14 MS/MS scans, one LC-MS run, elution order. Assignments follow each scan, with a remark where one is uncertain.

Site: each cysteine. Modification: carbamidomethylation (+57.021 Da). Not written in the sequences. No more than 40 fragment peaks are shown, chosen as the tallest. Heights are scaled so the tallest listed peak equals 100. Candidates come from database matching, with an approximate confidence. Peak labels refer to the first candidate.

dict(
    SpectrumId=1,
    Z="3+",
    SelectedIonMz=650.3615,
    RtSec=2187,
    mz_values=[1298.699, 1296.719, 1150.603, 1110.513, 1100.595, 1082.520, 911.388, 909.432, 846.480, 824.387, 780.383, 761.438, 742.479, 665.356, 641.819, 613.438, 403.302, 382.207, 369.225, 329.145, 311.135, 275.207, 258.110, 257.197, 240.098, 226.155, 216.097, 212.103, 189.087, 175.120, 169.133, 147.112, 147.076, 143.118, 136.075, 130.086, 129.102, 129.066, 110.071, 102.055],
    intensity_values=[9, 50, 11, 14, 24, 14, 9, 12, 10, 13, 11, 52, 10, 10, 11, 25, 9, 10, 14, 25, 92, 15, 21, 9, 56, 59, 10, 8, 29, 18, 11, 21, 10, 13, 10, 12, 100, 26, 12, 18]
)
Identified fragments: y1+ +K (147.112); y2+ +K (275.207); y5+ +PVK(+14.02) (613.438); y6+ +E (742.479); y10+ (1100.595); y12+ +PV (1296.719); y14++ +PK (761.438); y16++ +AV (846.480); b2+ +EQ (258.110); b3+ +A (329.145); y1-H2O+ (129.102); y1-NH3+ (130.086); y2-H2O+ (257.197); b2-H2O+ (240.098); b3-H2O+ (311.135); a1+ (102.055); internal PK (226.155)
Best hit: EQAVPKPVGGEDEPVK(+14.02)KK (prob. 35%); EQAVPKPVGGEDE(+14.02)PVKKK (prob. 20%); other (prob. 45%)
The site of the modification is ambiguous.

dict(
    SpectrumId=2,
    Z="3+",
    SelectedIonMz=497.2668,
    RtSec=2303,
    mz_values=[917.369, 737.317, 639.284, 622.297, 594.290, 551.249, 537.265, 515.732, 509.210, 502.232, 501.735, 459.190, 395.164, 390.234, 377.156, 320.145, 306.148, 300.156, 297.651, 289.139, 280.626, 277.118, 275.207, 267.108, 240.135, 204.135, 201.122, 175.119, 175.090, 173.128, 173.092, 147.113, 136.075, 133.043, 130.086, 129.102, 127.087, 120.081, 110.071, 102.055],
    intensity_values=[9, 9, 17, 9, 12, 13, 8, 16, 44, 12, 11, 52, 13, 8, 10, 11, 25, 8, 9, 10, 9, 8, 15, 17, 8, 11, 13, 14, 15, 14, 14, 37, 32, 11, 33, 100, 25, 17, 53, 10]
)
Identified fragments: y1+ +K (147.113); y2+ +K (275.207); b5+ (639.284); b5++ (320.145); b7+ +YD (917.369); b7++ (459.190); b8++ +I (515.732); b9++ +A (551.249); y1-H2O+ (129.102); y1-NH3+ (130.086); internal DIA (300.156); imm E (102.055); imm H (110.071); imm Y (136.075)
Best hit: DRETHYDIALKK picked at isotope +1 (prob. 99%)
Share of listed intensity explained: 53%
Order taken from the database: D1-H5, Y6-D7

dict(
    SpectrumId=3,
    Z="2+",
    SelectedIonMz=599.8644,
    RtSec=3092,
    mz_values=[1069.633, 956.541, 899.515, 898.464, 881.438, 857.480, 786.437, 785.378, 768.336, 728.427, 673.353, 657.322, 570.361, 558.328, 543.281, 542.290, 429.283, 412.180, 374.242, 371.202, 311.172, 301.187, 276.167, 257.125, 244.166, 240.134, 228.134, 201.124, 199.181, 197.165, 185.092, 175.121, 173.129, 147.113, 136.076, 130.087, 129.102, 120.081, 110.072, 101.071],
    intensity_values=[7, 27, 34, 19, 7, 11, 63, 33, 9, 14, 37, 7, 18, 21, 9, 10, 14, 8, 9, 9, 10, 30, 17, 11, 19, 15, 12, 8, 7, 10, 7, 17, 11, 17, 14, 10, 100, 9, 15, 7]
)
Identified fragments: y1+ +K (147.113); y3+ +NL (374.242); y5+ +PV (570.361); y7+ +SA (728.427); y8+ +E (857.480); y9+ +V (956.541); y10+ +I (1069.633); y1-H2O+ (129.102); y1-NH3+ (130.087)
Best hit: KIVESAPVNLK picked at isotope +1 (prob. 99%)
Share of listed intensity explained: 30%
Order taken from the database: S5-A6, P7-V8, N9-L10

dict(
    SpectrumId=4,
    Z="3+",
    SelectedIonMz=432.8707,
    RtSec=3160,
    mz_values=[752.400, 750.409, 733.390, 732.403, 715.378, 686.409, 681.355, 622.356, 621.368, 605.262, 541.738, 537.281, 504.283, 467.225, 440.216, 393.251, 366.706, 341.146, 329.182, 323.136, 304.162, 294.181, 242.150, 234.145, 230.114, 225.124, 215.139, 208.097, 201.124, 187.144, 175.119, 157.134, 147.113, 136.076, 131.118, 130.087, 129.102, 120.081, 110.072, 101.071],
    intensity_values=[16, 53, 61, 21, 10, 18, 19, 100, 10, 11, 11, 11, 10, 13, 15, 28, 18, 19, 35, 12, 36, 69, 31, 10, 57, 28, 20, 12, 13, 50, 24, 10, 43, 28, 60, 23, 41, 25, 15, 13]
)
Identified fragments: y1+ +R (175.119); y2+ +E (304.162); y4+ +WD (605.262); y9++ (541.738); b2+ +TI (215.139); b5-H2O+ (440.216); a2+ (187.144); imm H (110.072)
Best hit: TIGEGPHWDER (prob. 65%); other (prob. 35%)

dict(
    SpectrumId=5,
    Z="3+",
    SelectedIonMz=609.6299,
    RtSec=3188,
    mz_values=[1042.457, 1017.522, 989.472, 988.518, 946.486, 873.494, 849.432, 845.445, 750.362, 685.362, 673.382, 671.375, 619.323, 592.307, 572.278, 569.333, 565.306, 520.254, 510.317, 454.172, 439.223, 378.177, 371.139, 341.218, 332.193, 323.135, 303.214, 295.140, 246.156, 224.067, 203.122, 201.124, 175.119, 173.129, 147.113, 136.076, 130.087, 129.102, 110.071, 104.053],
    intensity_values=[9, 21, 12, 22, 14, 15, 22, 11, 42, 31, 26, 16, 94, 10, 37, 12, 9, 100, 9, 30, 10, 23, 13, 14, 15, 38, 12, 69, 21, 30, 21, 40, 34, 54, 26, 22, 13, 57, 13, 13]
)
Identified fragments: y1+ +K (147.113); y3+ +YE (439.223); y8+ (1042.457); b5+ (572.278); b6+ +I (685.362); y1-H2O+ (129.102); y1-NH3+ (130.087); imm Y (136.076)
Best hit: RTQGEIVSCQEVYEK picked at isotope +1 (prob. 85%); other (prob. 15%)
Share of listed intensity explained: 19%
Order taken from the database: R1-E5, S8-V12, Y13-E14

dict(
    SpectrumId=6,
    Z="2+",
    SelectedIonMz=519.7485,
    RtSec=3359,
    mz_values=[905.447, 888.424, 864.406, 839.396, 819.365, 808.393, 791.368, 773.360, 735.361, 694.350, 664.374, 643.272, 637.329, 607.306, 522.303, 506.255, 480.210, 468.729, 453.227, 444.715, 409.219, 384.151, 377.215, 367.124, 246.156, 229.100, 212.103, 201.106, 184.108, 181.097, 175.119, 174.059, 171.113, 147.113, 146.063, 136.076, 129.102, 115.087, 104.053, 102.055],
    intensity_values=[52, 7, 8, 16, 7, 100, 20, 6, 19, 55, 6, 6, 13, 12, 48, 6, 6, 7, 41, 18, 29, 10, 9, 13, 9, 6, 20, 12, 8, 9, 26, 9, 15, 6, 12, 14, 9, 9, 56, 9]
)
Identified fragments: y1+ +R (175.119); y2+ +A (246.156); y3+ +Y (409.219); y4+ +I (522.303); y5+ +D (637.329); y6+ +G (694.350); y7+ +N (808.393); y8+ +P (905.447); y8++ (453.227); b2+ +MP (229.100); y7-NH3+ (791.368); y8-NH3+ (888.424); y8-NH3++ (444.715); a2+ (201.106); internal PN-CO (184.108); internal PN (212.103); internal PNGD (384.151); imm M (104.053); imm Y (136.076)
Best hit: MPNGDIYAR picked at isotope +2 (prob. 99%)
Share of listed intensity explained: 73%
Order taken from the database: none

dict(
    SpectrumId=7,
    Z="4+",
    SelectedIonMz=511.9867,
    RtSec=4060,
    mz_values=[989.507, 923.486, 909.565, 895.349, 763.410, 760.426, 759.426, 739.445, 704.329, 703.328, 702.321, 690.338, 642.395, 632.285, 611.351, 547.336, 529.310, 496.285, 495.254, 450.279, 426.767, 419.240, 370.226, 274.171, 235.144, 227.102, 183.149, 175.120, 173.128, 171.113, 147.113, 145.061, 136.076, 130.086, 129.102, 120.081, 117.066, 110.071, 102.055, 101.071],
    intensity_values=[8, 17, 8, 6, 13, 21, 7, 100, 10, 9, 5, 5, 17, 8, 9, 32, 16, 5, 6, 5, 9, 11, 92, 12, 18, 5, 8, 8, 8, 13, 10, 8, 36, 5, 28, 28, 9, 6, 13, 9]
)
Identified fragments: y1+ +K (147.113); y3+ +FR (450.279); y4+ +P (547.336); y4++ (274.171); y6+ +SE (763.410); y8+ +PE (989.507); y8++ (495.254); b2+ +GS (145.061); y1-H2O+ (129.102); y1-NH3+ (130.086); a2+ (117.066); imm Q (101.071); imm E (102.055); imm F (120.081); imm Y (136.076)
Best hit: GSQN(+0.98)DYFKDPESEPFRK (prob. 70%); GSQ(+0.98)NDYFKDPESEPFRK (prob. 15%); other (prob. 15%)

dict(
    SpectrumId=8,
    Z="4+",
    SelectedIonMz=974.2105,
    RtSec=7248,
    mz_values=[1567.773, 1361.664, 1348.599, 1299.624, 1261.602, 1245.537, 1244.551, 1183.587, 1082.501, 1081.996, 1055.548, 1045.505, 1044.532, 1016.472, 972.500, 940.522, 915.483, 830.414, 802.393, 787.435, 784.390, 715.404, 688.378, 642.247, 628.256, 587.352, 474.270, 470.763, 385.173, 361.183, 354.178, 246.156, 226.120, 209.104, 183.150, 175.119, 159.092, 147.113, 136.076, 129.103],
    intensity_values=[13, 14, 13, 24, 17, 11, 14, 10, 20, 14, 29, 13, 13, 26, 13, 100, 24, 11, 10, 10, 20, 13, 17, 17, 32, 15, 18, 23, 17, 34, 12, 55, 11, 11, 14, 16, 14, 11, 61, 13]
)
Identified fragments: y1+ +R (175.119); y2+ +A (246.156); y3+ +D (361.183); y4+ +I (474.270); y5+ +L (587.352); y6+ +Q (715.404); y8+ +PQ (940.522); y8++ (470.763); y9+ +D (1055.548); y14+ (1567.773); y14++ (784.390); b8+ (802.393); b9+ +I (915.483); b19++ (1016.472); b20++ +M (1081.996); internal AH (209.104); internal PQ (226.120); internal PQQ (354.178); internal PATD (385.173); internal PATDQD (628.256); imm Y (136.076); b20++ isotope (1082.501)
Best hit: DISKDATAIYIEGTAHCANMYPATDQDPQQLIDAR picked at isotope +1 (prob. 90%)
Share of listed intensity explained: 70%
Order taken from the database: D1-A8, Y10-N19, P22-Q26, P28-Q29

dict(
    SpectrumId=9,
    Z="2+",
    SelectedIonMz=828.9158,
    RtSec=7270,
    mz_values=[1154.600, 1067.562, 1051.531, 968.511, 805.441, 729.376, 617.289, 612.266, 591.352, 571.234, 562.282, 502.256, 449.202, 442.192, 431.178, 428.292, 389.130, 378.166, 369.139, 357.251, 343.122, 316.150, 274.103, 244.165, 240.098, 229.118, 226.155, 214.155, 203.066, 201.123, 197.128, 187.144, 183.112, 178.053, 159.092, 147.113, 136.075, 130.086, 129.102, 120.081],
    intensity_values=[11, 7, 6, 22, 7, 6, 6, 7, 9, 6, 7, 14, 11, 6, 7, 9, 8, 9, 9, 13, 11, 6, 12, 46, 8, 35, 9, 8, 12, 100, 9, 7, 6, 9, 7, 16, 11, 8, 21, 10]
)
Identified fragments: y1+ +K (147.113); y2+ +P (244.165); y3+ +L (357.251); y4+ +A (428.292); y5+ +Y (591.352); y7+ +DV (805.441); y8+ +Y (968.511); y9+ +V (1067.562); y10+ +S (1154.600); b2+ +DI (229.118); b3+ +S (316.150); b4+ +D (431.178); y1-H2O+ (129.102); y1-NH3+ (130.086); y2-H2O+ (226.155); b6-H2O+ (571.234); a2+ (201.123); internal SD (203.066); internal SDA (274.103); internal VYD (378.166); internal DVYA (449.202); imm Y (136.075)
Best hit: DISDASVYDVYALPK picked at isotope +1 (prob. 99%)
Share of listed intensity explained: 73%
Order taken from the database: D1-I2, D9-V10

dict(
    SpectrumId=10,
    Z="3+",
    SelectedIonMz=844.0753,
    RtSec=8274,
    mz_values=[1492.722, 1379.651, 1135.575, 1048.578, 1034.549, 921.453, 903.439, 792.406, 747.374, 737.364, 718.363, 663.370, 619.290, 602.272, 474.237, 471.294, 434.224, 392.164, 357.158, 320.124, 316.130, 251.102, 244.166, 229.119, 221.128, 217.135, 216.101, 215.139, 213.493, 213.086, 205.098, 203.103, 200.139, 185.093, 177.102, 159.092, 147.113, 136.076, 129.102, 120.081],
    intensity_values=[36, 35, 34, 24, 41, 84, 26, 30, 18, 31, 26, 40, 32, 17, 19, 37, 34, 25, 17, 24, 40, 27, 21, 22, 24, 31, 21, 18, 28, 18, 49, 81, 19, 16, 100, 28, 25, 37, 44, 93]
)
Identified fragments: y1+ +K (147.113); y4+ +TGE (434.224); y6+ +TK (663.370); y7+ +E (792.406); y8+ +E (921.453); y9+ +I (1034.549); y10+ +T (1135.575); y12+ +DE (1379.651); y13+ +I (1492.722); y19+++ (737.364); b2+ +GF (205.098); b3+ +D (320.124); y1-H2O+ (129.102); y8-H2O+ (903.439); a2+ (177.102); internal DP-CO (185.093); internal DP (213.086); internal TI (215.139); internal ID (229.119); internal PFM(+15.99) (392.164); internal M(+15.99)NLV (474.237); internal PFM(+15.99)NL (619.290); internal PFM(+15.99)NLV (718.363); imm F (120.081)
Best hit: GFDPFM(+15.99)NLVIDETIEETKTGEK picked at isotope +1 (prob. 85%); GFDP(+15.99)FMNLVIDETIEETKTGEK picked at isotope +1 (prob. 10%)
The site of the modification is ambiguous.
Share of listed intensity explained: 66%
Order taken from the database: G1-F2, P4-V9, D11-E12, T17-K18, T19-E21

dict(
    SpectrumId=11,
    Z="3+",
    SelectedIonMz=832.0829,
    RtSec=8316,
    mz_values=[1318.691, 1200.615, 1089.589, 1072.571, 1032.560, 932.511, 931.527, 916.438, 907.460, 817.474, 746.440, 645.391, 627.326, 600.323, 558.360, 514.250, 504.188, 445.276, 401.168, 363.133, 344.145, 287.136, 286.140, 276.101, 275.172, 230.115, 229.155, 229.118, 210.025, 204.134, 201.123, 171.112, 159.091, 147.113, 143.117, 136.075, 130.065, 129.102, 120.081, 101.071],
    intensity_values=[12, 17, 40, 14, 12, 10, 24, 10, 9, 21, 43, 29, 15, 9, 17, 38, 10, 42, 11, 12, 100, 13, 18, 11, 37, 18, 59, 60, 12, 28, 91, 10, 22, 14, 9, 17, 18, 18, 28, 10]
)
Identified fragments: y1+ +K (147.113); y2+ +G (204.134); y3+ +A (275.172); y5+ +GL (445.276); y6+ +L (558.360); y7+ +S (645.391); y8+ +T (746.440); y9+ +A (817.474); y10+ +N (931.527); y11+ +T (1032.560); y12+ +G (1089.589); y14+ +TQ (1318.691); b2+ +DL (229.118); b3+ +D (344.145); b5+ +LG (514.250); y1-H2O+ (129.102); y12-NH3+ (1072.571); y13-NH3+ (1200.615); y13-H2O++ (600.323); a2+ (201.123); internal LG-CO (143.117); internal LG (171.112); internal TQ (230.115); internal QM(+15.99) (276.101); internal DLG (286.140); internal TQG (287.136); internal QM(+15.99)S (363.133); imm Q (101.071); imm W (159.091)
Best hit: DLDLGIQM(+15.99)SWTQGTNATSLGLAGK picked at isotope +1 (prob. 90%); DLDLGIQMSW(+15.99)TQGTNATSLGLAGK picked at isotope +1 (prob. 10%)
The site of the modification is ambiguous.
Share of listed intensity explained: 80%
Order taken from the database: D1-L2, L4-G5, I6-W10, T11-Q12, G20-L21

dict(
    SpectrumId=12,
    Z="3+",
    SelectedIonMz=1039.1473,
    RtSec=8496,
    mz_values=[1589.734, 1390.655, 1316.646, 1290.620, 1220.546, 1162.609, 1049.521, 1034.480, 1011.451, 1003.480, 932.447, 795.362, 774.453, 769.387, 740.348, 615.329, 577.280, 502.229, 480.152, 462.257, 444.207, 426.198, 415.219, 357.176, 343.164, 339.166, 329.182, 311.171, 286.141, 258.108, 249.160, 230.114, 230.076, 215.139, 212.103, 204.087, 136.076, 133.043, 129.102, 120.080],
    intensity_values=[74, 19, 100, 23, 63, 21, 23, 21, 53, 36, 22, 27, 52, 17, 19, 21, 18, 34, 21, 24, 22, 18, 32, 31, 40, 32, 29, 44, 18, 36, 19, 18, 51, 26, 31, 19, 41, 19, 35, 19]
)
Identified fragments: y6+ (769.387); y7+ +Y (932.447); y8+ +A (1003.480); y11+ +MGV (1290.620); y14+ +PSD (1589.734); y14++ (795.362); b3+ +EAG (258.108); b4+ +V (357.176); y1-H2O+ (129.102); b4-H2O+ (339.166); b5-H2O+ (502.229); a3+ (230.114); a4+ (329.182); internal CGFD (480.152); imm F (120.080); imm C(cam) (133.043); imm Y (136.076)
Best hit: EAGVYIVGACGFDSVPSDMGVAYTMDKFK picked at isotope +1 (prob. 90%)
Share of listed intensity explained: 41%
Order taken from the database: E1-G3, Y5-V15, P16-D18, M19-V21, T24-K29

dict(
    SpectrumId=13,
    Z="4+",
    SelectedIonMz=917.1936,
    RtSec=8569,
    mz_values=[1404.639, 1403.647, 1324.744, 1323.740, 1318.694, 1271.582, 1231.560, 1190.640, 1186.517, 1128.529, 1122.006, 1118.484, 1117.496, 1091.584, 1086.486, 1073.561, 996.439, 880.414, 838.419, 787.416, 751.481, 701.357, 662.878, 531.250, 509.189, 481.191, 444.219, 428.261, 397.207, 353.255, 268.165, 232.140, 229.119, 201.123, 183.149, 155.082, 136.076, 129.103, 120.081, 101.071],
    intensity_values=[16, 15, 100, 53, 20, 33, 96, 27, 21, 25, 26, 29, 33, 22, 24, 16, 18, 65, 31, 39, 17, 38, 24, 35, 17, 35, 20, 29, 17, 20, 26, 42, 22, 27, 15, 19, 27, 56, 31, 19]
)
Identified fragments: y2+ +GR (232.140); y4+ +PD (444.219); y5+ +S (531.250); y7+ +GI (701.357); y8+ +H (838.419); y12+ (1403.647); y16++ (996.439); y19++ +GNA (1117.496); b2+ +EV (229.119); b11+ (1091.584); b12+ +V (1190.640); b13+ +Q (1318.694); b11-H2O+ (1073.561); a2+ (201.123); imm Q (101.071); imm Y (136.076); y12+ isotope (1404.639)
Best hit: EVISIHVGQAGVQIGNACWELYCLEHGISPDGR picked at isotope +1 (prob. 80%); EVISIHVGQAGVQIGN(+0.98)ACWELYCLEHGISPDGR (prob. 5%); EVISIHVGQAGVQ(+0.98)IGNACWELYCLEHGISPDGR (prob. 5%)
The extra dalton could be deamidation or an isotope peak.

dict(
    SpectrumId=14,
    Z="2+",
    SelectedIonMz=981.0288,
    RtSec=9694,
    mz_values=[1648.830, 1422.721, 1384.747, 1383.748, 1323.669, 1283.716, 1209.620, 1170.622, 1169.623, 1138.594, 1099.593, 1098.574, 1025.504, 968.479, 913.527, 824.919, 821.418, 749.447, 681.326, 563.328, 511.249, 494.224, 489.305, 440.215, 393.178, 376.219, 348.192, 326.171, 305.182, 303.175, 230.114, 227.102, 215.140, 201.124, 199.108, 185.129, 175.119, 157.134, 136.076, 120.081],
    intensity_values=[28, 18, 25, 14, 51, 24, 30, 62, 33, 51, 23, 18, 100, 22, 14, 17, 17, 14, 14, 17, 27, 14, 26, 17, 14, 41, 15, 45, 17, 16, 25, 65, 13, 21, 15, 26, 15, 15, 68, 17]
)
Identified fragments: y3+ +GTK (305.182); y4+ +A (376.219); y5+ +I (489.305); y7+ +FI (749.447); y10+ +DAY (1098.574); y11+ +A (1169.623); y13+ +TI (1383.748); b2+ +LA (185.129); b3+ +Y (348.192); a2+ (157.134); internal AGT (230.114); internal YTQ (393.178); internal YTQT (494.224); imm F (120.081); imm Y (136.076); y11+ isotope (1170.622); y13+ isotope (1384.747)
Best hit: LAYTQTIADAYFIIAGTK picked at isotope +1 (prob. 99%)
Share of listed intensity explained: 40%
Order taken from the database: L1-A2, T4-Q5, T6-I7, D9-Y11, F12-I13, G16-K18

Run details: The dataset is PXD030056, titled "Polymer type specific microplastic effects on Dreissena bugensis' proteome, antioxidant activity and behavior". Sample species: Dreissena rostriformis bugensis. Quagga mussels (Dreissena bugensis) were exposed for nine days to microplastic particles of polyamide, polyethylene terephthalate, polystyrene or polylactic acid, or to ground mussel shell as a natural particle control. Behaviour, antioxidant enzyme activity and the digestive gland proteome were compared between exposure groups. Sample conditions: material: digestive gland. Digestion protease: trypsin. Measurements were performed with Q Exactive HF-X as the instrument.